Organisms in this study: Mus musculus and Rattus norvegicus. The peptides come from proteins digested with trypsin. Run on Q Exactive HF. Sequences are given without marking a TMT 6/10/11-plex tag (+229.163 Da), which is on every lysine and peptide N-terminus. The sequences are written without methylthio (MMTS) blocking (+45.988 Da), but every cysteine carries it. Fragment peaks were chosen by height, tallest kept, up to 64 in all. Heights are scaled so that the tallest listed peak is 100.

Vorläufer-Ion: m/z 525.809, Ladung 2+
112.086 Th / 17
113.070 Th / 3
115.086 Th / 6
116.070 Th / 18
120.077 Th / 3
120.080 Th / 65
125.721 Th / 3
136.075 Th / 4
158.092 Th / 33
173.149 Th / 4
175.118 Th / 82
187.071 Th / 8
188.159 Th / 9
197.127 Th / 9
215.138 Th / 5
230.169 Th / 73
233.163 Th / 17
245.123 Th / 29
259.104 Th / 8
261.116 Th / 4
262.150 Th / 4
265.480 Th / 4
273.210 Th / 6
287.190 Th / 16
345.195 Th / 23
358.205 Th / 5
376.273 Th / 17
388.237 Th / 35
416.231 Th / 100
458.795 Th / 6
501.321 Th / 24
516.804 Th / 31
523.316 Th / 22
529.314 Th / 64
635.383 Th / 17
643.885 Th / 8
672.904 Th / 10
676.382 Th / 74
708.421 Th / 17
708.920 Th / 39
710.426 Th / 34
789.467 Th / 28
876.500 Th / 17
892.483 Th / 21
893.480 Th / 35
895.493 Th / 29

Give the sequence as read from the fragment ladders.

With m/z 525.809 and charge 2+, the precursor has a neutral mass of 1049.603 Da.

y ions in order from the C-terminus, measured from water plus a proton (19.018):
y1 175.118: +156.100 = R
y2 262.150: +87.032 = S
y ion 635.383: +373.233 = a stretch that the mass alone does not identify
From the last y ion up to MH+: 415.23 = perhaps W, or A + D, or E + G, after taking off the terminal +229.16 (order unknown)

Starting from a proton (1.007), the b series reads from the N-terminus:
b1 287.190: +286.183 = G with the terminal +229.16
b2 416.231: +129.041 = E
b3 529.314: +113.083 = L/I
b4 676.382: +147.068 = F
b5 789.467: +113.085 = L/I
b6 876.500: +87.033 = S
MH+ - H2O - last b ion: 156.10 = R

The match is the peptide GELFLSR. Its calculated mass is 1049.607 Da. Telling L from I takes more than these masses.

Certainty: good, 95%
Ion assignments: b(2) (416.231); y(1) (175.118); b(4) (676.382); cleaved tag (230.169); imm F (120.080); b(3) (529.314); a(2) (388.237); y(1)-NH3 (158.092); parent-H2O(2+) (516.804); y(2)-NH3 (245.123); b(5) (789.467); a(3) (501.321); y(5) (635.383); imm R-NH3 (112.086); b(6) (876.500); b(1) (287.190); y(3)-NH3 (358.205); y(2) (262.150)